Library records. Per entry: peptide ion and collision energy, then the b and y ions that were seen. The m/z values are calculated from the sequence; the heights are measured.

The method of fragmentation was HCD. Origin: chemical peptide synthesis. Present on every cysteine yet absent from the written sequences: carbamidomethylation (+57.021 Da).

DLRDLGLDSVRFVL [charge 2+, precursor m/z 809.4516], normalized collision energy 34
  132.102   3 [y1]
  229.118   7 [b2]
  231.170   2 [y2]
  385.219   7 [b3]
  493.251   1 [b9^2]
  500.246   8 [b4]
  534.340   2 [y4]
  613.330   2 [b5]
  620.836   11 [b11^2]
  670.352   2 [b6]
  694.370   5 [b12^2]
  695.396   15 [y12^2]
  720.440   31 [y6]
  743.904   6 [b13^2]
  751.938   100 [y13^2]
  783.436   9 [b7]
  835.467   6 [y7]
  898.463   22 [b8]
  948.551   3 [y8]
  985.495   4 [b9]
  1005.573   13 [y9]
  1084.563   2 [b10]
  1118.657   10 [y10]
  1233.684   9 [y11]

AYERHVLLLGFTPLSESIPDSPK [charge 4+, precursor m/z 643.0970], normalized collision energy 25
  147.113   1 [y1]
  244.166   6 [y2]
  272.142   13 [y5^2]
  328.684   1 [y6^2]
  331.198   6 [y3]
  378.693   2 [b6^2]
  435.235   8 [b7^2]
  446.225   2 [y4]
  467.594   3 [b12^3]
  480.238   3 [y9^2]
  491.777   12 [b8^2]
  499.945   3 [b13^3]
  537.640   2 [b14^3]
  543.277   100 [y5]
  548.319   13 [b9^2]
  566.651   6 [b15^3]
  576.830   16 [b10^2]
  585.306   19 [y11^2]
  638.676   2 [b17^3]
  650.364   20 [b11^2]
  656.361   13 [y6]
  657.310   2 [b5]
  700.888   72 [b12^2]
  743.393   33 [y7]
  749.414   4 [b13^2]
  756.379   3 [b6]
  805.956   25 [b14^2]
  849.472   6 [b15^2]
  869.463   3 [b7]
  872.436   12 [y8]
  913.994   6 [b16^2]
  957.510   12 [b17^2]
  959.468   32 [y9]
  982.547   3 [b8]
  1072.552   3 [y10]
  1095.631   3 [b9]
  1152.652   1 [b10]
  1169.605   4 [y11]
  1400.769   3 [b12]

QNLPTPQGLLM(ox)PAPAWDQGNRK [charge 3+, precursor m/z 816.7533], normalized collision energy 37
  147.113   20 [y1]
  243.109   67 [b2]
  303.214   7 [y2]
  356.193   26 [b3]
  536.270   21 [y9^2]
  602.337   74 [y5]
  620.315   8 [y11^2]
  717.364   18 [y6]
  836.426   12 [b8]
  903.443   23 [y7]
  949.510   10 [b9]
  974.480   7 [y8]
  1071.533   93 [y9]
  1239.623   100 [y11]

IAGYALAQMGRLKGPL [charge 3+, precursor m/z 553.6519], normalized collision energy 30
  132.102   19 [y1]
  185.128   67 [b2]
  229.155   39 [y2]
  242.150   24 [b3]
  286.176   34 [y3]
  405.213   11 [b4]
  414.271   10 [y4]
  476.250   14 [b5]
  500.292   8 [y9^2]
  535.811   35 [y10^2]
  592.353   38 [y11^2]
  627.871   59 [y12^2]
  709.403   15 [y13^2]
  737.914   100 [y14^2]
  740.478   22 [y7]
  764.427   3 [b15^2]
  773.432   75 [y15^2]
  871.518   21 [y8]
  999.577   26 [y9]
  1070.614   34 [y10]
  1132.593   5 [b11]
  1183.698   8 [y11]

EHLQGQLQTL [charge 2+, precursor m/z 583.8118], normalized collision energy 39
  132.102   38 [y1]
  233.150   71 [y2]
  267.109   100 [b2]
  283.140   5 [b5^2]
  347.169   5 [b6^2]
  361.208   6 [y3]
  380.193   80 [b3]
  403.711   1 [b7^2]
  508.251   33 [b4]
  565.273   34 [b5]
  693.331   99 [b6]
  806.416   26 [b7]
  934.474   6 [b8]

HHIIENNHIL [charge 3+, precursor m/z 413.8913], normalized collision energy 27
  132.102   13 [y1]
  138.066   1 [b2^2]
  194.608   3 [b3^2]
  245.186   6 [y2]
  251.150   15 [b4^2]
  275.125   74 [b2]
  315.672   10 [b5^2]
  372.693   4 [b6^2]
  382.245   10 [y3]
  388.209   100 [b3]
  429.714   7 [b7^2]
  496.288   7 [y4]
  498.244   23 [b8^2]
  501.293   25 [b4]
  554.786   2 [b9^2]
  610.331   21 [y5]
  630.336   7 [b5]
  739.373   37 [y6]
  744.379   6 [b6]
  852.457   4 [y7]
  858.422   26 [b7]

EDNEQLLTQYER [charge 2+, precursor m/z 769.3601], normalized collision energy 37
  175.119   56 [y1]
  245.077   20 [b2]
  304.162   16 [y2]
  359.120   20 [b3]
  467.225   31 [y3]
  488.162   13 [b4]
  595.283   30 [y4]
  616.221   3 [b5]
  696.331   100 [y5]
  729.305   2 [b6]
  809.415   97 [y6]
  922.499   68 [y7]
  1050.558   32 [y8]
  1179.600   9 [y9]
  1293.643   3 [y10]

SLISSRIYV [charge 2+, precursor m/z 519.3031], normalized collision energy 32
  118.086   4 [y1]
  201.123   36 [b2]
  281.150   5 [y2]
  314.207   3 [b3]
  419.245   3 [y7^2]
  550.335   2 [y4]
  637.367   18 [y5]
  644.373   6 [b6]
  724.399   100 [y6]
  757.457   7 [b7]
  837.483   87 [y7]
  920.520   3 [b8]